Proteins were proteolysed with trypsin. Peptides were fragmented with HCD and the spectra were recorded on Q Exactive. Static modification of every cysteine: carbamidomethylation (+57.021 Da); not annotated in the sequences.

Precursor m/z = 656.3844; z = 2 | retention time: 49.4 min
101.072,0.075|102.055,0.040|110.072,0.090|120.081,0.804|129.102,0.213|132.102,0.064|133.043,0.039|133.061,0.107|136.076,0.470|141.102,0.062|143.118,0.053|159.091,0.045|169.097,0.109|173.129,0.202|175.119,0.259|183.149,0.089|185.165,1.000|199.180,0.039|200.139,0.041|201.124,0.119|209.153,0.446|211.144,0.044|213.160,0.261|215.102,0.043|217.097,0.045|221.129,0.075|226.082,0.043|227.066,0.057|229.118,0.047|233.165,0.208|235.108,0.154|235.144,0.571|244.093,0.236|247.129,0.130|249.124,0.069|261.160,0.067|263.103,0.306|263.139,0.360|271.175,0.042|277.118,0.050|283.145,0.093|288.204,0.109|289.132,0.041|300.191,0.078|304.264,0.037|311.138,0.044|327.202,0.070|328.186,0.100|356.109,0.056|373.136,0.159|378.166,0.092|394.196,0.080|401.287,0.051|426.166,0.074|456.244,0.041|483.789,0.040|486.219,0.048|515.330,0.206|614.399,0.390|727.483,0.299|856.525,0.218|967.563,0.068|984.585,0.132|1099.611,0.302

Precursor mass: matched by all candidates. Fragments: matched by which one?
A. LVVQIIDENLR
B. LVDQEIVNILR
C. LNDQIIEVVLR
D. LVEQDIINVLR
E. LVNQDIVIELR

Best fit: B

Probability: 99%
Fragment annotation: Imm-Q at 101.072, Imm-E at 102.055, y(1) at 175.119, a(2) at 185.165, b(2) at 213.160, y(2)-NH3 at 271.175, y(2) at 288.204, a(3) at 300.191, internal IVN at 327.202, b(3) at 328.186, internal DQE at 373.136, y(3) at 401.287, b(4) at 456.244, y(8)-H2O^2 at 483.789, internal DQEI at 486.219, y(4) at 515.330, y(5) at 614.399, y(6) at 727.483, y(7) at 856.525, y(8)-NH3 at 967.563, y(8) at 984.585, y(9) at 1099.611